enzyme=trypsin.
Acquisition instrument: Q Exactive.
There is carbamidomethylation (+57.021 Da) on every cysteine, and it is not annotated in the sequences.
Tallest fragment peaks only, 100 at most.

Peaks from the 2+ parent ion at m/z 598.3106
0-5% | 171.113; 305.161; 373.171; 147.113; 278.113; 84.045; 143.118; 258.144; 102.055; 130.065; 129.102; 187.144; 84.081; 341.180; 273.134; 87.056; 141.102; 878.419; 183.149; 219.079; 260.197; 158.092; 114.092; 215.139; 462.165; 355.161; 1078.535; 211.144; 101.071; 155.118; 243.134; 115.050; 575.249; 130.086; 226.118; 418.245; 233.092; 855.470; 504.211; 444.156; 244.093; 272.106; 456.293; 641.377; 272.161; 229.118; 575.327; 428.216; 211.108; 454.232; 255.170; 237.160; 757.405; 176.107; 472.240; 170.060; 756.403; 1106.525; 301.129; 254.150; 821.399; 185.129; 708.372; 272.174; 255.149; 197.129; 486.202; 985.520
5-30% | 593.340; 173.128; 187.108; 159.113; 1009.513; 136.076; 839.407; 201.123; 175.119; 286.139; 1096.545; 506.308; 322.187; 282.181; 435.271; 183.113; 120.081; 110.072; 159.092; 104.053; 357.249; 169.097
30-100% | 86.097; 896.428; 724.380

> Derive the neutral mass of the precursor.
1194.607 Da, calculated as (m/z − 1.00728) × 2.

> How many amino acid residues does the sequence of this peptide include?
Residues: 11.

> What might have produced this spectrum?
#1 VSLGDMSAIFR, probability 0.99

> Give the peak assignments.
y(1) +R at 175.119; y(2) +F at 322.187; y(3) +I at 435.271; y(4) +A at 506.308; y(5) +S at 593.340; y(6) +M at 724.380; y(7) +D at 839.407; y(8) +G at 896.428; y(9) +L at 1009.513; y(10) +S at 1096.545; b(2) +VS at 187.108; b(5) +LGD at 472.240; y(1)-17 at 158.092; y(2)-17 at 305.161; y(3)-17 at 418.245; y(5)-18 at 575.327; y(7)-18 at 821.399; y(8)-18 at 878.419; y(10)-18 at 1078.535; b(2)-18 at 169.097; b(3)-18 at 282.181; b(5)-18 at 454.232; a(2) at 159.113; internal LG-28 at 143.118; internal LG at 171.113; internal SL-28 at 173.128; internal SL-18 at 183.113; internal AI at 185.129; internal SL at 201.123; internal MS at 219.079; internal SAI-18 at 254.150; internal SLG at 258.144; internal SAI at 272.161; internal LGD at 286.139; internal SLGD at 373.171; imm(L/I) at 86.097; imm(M) at 104.053; imm(F) at 120.081
Likely interfering peptide: EVYNWLEVDFHPLK (3+, m/z 596.97): y(1) at 147.113; b(2) at 229.118; y(2) at 260.197; y(3) at 357.249; y(5) at 641.377; y(6) at 756.403; y(7) at 855.470